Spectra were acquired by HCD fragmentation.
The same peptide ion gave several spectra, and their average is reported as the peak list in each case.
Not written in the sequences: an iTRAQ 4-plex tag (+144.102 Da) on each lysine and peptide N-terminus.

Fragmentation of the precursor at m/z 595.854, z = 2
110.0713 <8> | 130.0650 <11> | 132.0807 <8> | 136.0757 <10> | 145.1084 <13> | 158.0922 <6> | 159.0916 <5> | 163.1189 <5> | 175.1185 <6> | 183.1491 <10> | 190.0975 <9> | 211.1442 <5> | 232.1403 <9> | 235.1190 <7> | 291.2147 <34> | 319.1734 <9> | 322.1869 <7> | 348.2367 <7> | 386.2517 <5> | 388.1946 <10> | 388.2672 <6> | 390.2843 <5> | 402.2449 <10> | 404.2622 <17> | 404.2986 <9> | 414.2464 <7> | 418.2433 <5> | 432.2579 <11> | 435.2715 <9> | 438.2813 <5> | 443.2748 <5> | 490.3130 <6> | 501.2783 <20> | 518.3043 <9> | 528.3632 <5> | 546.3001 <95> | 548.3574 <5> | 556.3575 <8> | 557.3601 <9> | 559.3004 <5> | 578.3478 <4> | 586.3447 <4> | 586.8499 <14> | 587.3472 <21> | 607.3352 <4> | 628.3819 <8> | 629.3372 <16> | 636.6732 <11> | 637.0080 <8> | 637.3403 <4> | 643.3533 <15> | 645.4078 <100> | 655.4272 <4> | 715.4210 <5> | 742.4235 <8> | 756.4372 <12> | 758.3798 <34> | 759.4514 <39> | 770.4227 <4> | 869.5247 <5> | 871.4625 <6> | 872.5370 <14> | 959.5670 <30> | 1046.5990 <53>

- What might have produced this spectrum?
  SSLNPILFR 0.99

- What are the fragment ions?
  145.1084 tag ion; 158.0922 y1-NH3; 175.1185 y1; 183.1491 int. PI-CO; 211.1442 int. PI; 232.1403 b1; 319.1734 b2; 322.1869 y2; 404.2622 a3; 414.2464 b3-H2O; 418.2433 y3-NH3; 432.2579 b3; 435.2715 y3; 518.3043 a4; 546.3001 b4; 548.3574 y4; 586.8499 precursor-H2O^2+; 587.3472 precursor-NH3^2+; 628.3819 y5-NH3; 643.3533 b5; 645.4078 y5; 742.4235 y6-NH3; 756.4372 b6; 759.4514 y6; 869.5247 b7; 872.5370 y7; 959.5670 y8

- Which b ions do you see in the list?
  b1, b2, b3, b4, b5, b6 and b7.

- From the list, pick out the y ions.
  y1, y2, y3, y4, y5, y6, y7 and y8.

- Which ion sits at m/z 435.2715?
  That's y3 at m/z 435.2715, in other words the last 3 residues (LFR), charge 1+.